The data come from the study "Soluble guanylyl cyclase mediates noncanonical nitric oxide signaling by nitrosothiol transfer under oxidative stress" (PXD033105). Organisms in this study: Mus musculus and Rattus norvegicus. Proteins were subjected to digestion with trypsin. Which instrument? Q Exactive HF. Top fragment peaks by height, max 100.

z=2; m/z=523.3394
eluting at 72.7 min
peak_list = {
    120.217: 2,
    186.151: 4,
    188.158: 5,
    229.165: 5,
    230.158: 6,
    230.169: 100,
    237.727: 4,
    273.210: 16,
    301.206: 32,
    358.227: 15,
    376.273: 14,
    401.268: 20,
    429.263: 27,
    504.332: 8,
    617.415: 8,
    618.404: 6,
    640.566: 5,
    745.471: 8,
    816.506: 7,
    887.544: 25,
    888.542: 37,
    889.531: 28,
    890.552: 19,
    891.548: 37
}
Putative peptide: (tmt)-GAAALGK(tmt)
Chance of being right: 0.80
Annotation: 376.273 -> y1 | 617.415 -> y4 | 358.227 -> b2 | 429.263 -> b3 | 401.268 -> a3 | 230.169 -> tag ion